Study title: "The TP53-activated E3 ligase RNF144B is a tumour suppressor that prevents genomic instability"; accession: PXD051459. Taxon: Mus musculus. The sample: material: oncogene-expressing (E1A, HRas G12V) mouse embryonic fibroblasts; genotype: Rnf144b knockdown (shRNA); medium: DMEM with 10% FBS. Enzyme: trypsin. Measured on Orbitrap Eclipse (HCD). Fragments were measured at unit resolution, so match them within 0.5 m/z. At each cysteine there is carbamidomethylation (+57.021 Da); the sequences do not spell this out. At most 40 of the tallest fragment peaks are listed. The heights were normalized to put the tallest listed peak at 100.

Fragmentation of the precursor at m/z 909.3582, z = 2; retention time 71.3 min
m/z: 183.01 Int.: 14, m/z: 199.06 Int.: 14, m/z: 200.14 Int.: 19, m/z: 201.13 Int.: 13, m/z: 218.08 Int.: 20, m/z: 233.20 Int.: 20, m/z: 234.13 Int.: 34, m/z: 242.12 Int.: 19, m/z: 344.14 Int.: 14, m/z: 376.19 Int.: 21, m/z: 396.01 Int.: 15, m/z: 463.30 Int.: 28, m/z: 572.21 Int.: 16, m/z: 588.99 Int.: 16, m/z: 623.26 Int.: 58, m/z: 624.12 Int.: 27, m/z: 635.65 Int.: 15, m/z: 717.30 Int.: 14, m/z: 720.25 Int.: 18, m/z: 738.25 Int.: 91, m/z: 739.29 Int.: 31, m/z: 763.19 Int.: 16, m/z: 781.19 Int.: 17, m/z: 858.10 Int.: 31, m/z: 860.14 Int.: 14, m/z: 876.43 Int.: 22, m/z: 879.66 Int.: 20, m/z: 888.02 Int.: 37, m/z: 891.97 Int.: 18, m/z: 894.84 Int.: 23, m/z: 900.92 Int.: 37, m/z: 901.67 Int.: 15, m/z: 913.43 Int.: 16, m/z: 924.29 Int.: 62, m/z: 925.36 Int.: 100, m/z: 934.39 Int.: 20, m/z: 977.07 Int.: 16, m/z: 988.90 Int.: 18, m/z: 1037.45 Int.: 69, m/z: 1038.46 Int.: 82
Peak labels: [(199.06, "b3-NH3"), (234.13, "y2"), (376.19, "b4"), (463.30, "y5"), (623.26, "y6"), (624.12, "y6 iso1"), (720.25, "y7-H2O"), (738.25, "y7"), (739.29, "y7 iso1"), (763.19, "b7-H2O"), (781.19, "b7"), (876.43, "b8-H2O"), (924.29, "y8"), (1037.45, "y9")]
Potential peptides:
1) GTGCEFELWDCGGDSK: probable
Mods: only the fixed ones | Chemical formula: C75H108N20O29S2 | Calculated mass: 1816.7033 Da | Cleavages seen: 7 of 15 | Precursor neutral mass: 1816.702 Da